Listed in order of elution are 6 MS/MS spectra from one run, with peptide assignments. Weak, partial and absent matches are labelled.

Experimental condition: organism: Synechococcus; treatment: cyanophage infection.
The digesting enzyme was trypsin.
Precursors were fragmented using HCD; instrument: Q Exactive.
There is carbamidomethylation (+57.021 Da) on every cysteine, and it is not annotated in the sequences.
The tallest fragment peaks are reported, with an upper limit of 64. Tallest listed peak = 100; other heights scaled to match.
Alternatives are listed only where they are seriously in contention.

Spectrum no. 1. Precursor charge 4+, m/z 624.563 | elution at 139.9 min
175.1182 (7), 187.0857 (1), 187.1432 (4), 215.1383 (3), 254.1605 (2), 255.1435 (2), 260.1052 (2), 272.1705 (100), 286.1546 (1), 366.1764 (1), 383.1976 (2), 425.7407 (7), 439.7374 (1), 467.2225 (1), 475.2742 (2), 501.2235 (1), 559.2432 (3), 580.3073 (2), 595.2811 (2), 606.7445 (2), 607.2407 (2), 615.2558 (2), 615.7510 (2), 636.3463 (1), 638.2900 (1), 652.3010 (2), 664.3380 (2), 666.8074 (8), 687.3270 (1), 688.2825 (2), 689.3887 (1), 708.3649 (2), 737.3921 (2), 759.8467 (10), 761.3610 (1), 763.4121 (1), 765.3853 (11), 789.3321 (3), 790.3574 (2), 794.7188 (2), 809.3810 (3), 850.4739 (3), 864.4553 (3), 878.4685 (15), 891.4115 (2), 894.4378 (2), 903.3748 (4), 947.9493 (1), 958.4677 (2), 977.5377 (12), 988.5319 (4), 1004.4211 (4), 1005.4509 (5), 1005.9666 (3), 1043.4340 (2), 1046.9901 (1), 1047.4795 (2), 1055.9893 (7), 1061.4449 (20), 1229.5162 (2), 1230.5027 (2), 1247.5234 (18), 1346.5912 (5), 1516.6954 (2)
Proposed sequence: unidentified

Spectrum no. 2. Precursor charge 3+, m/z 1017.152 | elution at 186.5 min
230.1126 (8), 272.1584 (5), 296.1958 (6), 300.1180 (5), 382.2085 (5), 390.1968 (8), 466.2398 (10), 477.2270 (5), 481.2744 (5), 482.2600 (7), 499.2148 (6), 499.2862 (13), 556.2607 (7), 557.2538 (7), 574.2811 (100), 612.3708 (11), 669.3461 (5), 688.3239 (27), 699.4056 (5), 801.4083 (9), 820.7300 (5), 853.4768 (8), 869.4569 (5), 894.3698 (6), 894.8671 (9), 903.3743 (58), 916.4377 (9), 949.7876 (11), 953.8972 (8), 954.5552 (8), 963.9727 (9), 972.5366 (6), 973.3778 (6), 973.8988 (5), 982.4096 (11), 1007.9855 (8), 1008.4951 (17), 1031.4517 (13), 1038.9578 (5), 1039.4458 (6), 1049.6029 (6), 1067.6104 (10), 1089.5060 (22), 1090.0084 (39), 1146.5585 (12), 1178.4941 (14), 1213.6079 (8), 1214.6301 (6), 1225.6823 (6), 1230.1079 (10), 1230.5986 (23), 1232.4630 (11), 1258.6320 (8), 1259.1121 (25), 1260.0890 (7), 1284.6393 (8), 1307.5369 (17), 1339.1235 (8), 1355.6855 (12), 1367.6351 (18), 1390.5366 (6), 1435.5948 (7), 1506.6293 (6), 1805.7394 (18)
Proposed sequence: GLTQVLSTATLGTPSDAQEM[+15.9949]DDLNPSNEK with an M+1 precursor - confident, 99%
Matched intensity: 57%
Backbone bonds with an ion: 19 of 28
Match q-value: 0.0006
Peaks accounted for:
y4-H2O++	230.1126
b3+	272.1584
int. PSD	300.1180
b4-H2O+	382.2085
y3+	390.1968
y4+	477.2270
b5-H2O+	481.2744
b5-NH3+	482.2600
int. PSDAQ	499.2148
b5+	499.2862
y5-NH3+	557.2538
y5+	574.2811
b6+	612.3708
y6+	688.3239
b7+	699.4056
y7+	801.4083
b9-H2O+	853.4768
y16-H2O++	894.3698
y16-NH3++	894.8671
y16++	903.3743
y8+	916.4377
y17++	953.8972
b10+	972.5366
y18-NH3++	973.8988
y18++	982.4096
y9+	1031.4517
y19++	1038.9578
b11-H2O+	1067.6104
y10+	1178.4941
b13-H2O+	1225.6823
y11+	1307.5369
y12+	1435.5948
y13+	1506.6293
y16+	1805.7394

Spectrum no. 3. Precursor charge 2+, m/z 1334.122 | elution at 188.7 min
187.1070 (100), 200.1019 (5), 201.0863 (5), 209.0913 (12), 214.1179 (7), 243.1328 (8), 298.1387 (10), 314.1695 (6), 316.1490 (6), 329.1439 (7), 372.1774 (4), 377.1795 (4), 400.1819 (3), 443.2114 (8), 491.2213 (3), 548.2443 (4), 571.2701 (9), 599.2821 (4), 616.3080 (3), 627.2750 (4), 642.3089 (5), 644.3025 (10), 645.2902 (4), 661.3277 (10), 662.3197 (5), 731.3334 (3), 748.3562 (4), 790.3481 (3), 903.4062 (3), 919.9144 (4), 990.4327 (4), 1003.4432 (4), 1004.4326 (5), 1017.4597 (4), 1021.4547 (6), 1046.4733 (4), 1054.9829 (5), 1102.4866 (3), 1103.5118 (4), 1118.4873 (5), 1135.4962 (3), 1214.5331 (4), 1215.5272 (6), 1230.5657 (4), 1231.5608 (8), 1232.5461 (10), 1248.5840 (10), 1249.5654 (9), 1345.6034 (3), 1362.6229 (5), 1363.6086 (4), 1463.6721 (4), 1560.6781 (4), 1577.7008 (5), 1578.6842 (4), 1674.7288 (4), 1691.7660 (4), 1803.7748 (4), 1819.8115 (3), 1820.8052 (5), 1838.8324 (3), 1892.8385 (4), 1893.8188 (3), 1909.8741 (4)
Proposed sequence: VNYNGISGSEGGINTNNFAQAELEPA with an M+1 precursor - fairly confident, 95%
Matched intensity: 69%
Backbone bonds with an ion: 17 of 25
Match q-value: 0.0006
Peaks accounted for:
y2+	187.1070
int. AQ	200.1019
int. AE	201.0863
b2+	214.1179
int. EL	243.1328
y3-H2O+	298.1387
int. AEL	314.1695
y3+	316.1490
int. QAE	329.1439
int. ELE	372.1774
b3+	377.1795
int. AQAE	400.1819
int. AELE	443.2114
b4+	491.2213
b5+	548.2443
b6-NH3+	644.3025
b6+	661.3277
b7-NH3+	731.3334
b7+	748.3562
b10-H2O+	1003.4432
b10-NH3+	1004.4326
b10+	1021.4547
b12+	1135.4962
b13-H2O+	1230.5657
b13-NH3+	1231.5608
b13+	1248.5840
b14-NH3+	1345.6034
b14+	1362.6229
b15+	1463.6721
b16-NH3+	1560.6781
b16+	1577.7008
b17-NH3+	1674.7288
b17+	1691.7660
b18-H2O+	1820.8052
b18+	1838.8324
b19-NH3+	1892.8385
b19+	1909.8741

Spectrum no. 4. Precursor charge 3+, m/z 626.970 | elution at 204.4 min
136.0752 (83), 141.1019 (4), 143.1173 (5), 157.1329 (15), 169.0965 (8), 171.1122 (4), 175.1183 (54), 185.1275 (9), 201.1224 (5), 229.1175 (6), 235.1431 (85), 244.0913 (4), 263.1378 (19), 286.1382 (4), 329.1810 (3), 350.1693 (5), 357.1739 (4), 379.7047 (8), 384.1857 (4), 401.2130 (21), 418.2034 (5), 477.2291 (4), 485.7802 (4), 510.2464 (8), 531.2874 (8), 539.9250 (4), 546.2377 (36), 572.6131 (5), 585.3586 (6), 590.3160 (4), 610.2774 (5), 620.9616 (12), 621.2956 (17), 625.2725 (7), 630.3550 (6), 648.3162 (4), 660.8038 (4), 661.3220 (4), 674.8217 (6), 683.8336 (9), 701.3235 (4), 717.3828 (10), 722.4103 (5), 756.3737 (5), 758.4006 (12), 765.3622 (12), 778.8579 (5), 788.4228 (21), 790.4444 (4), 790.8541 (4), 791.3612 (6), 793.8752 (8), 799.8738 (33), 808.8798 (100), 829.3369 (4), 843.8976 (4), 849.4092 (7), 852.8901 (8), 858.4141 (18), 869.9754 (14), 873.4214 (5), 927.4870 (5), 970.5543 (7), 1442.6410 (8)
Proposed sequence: YVSYALLAGDASVLQDR with a potassium ion in place of a proton (+37.956 Da); the site is not settled - fairly confident, 90%
Peaks accounted for:
Y immonium	136.0752
int. AL-CO	157.1329
y1+	175.1183
int. AL	185.1275
a2+	235.1431
int. QD	244.0913
b2+	263.1378
b3+	350.1693
int. LQD	357.1739
y3+	418.2034
y4+	531.2874
y16+++	572.6131
precursor-H2O+++	620.9616
precursor-NH3+++	621.2956
y5+	630.3550
y12++	648.3162
y13-H2O++	674.8217
y13++	683.8336
y6+	717.3828
y14-H2O++	756.3737
y14++	765.3622
y7+	788.4228
y15-H2O++	799.8738
y15++	808.8798
y16-H2O++	849.4092
y16++	858.4141

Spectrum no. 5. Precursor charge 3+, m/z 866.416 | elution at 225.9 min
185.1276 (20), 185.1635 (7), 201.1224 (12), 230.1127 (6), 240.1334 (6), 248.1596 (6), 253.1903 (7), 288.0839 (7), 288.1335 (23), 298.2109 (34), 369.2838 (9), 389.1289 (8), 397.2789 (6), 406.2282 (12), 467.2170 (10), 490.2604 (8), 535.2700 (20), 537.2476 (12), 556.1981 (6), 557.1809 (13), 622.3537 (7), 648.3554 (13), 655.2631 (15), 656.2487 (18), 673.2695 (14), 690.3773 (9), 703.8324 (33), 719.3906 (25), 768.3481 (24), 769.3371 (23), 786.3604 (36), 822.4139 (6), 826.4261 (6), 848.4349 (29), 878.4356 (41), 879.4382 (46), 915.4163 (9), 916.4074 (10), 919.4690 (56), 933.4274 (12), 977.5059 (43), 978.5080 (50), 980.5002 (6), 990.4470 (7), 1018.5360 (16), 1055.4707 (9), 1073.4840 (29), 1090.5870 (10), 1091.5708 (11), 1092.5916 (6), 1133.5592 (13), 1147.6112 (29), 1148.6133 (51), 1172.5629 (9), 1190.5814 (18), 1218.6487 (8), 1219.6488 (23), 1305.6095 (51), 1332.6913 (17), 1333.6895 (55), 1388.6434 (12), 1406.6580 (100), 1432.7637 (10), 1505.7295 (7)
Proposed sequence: QTGGDDVLFGTVTN[+0.9840]GDVAEAIESATK with an M+1 precursor - fairly confident, 90%
Matched intensity: 45%
Backbone bonds with an ion: 17 of 25
Peaks accounted for:
int. AI	185.1276
int. TV	201.1224
b2+	230.1127
y2+	248.1596
int. GDD	288.0839
int. TN[+0.9840]GD	389.1289
y4+	406.2282
y5+	535.2700
b6-H2O+	556.1981
b6-NH3+	557.1809
y6+	648.3554
b7-H2O+	655.2631
b7-NH3+	656.2487
b7+	673.2695
y14++	703.8324
y7+	719.3906
b8-H2O+	768.3481
b8-NH3+	769.3371
b8+	786.3604
y8+	848.4349
b9-H2O+	915.4163
b9-NH3+	916.4074
y9+	919.4690
b9+	933.4274
b10+	990.4470
y10+	1018.5360
b11-H2O+	1073.4840
y11+	1133.5592
b12-H2O+	1172.5629
y13+	1305.6095
y15+	1505.7295

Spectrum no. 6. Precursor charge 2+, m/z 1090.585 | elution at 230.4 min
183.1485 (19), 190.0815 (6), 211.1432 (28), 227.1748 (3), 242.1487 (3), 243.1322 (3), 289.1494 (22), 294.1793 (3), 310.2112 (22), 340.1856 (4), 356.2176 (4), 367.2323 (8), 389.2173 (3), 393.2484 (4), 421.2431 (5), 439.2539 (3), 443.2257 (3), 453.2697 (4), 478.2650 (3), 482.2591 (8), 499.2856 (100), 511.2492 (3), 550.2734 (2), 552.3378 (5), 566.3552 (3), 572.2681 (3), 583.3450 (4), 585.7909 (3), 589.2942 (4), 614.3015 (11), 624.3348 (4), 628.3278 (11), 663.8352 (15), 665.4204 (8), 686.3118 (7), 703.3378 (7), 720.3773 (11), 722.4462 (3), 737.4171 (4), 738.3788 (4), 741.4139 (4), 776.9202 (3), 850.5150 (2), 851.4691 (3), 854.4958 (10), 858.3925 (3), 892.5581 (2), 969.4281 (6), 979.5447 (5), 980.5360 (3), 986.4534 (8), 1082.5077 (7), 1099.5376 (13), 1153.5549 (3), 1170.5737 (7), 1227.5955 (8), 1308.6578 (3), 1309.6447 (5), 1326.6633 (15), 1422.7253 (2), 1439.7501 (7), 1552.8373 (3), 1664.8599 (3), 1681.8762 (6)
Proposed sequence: QLFAENPDAIAGVILEPIVGN - confident, 99%
Matched intensity: 77%
Backbone bonds with an ion: 14 of 20
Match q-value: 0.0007
Cleavage: one end was not made by the enzyme
Peaks accounted for:
int. PI-CO	183.1485
y2+	190.0815
int. PI	211.1432
int. IL	227.1748
b2+	242.1487
int. LE	243.1322
y3+	289.1494
int. PIV	310.2112
int. LEP	340.1856
int. ILE	356.2176
int. PIVG	367.2323
b3+	389.2173
int. EPIV	439.2539
b4-NH3+	443.2257
int. ILEP	453.2697
y5-NH3+	482.2591
y5+	499.2856
b5-NH3+	572.2681
b5+	589.2942
y6+	628.3278
b6-NH3+	686.3118
b6+	703.3378
y7+	741.4139
y8+	854.4958
b9-NH3+	969.4281
b9+	986.4534
b10-NH3+	1082.5077
b10+	1099.5376
b11-NH3+	1153.5549
b11+	1170.5737
b12+	1227.5955
b13-H2O+	1308.6578
b13-NH3+	1309.6447
b13+	1326.6633
b14-NH3+	1422.7253
b14+	1439.7501
b15+	1552.8373
b16-NH3+	1664.8599
b16+	1681.8762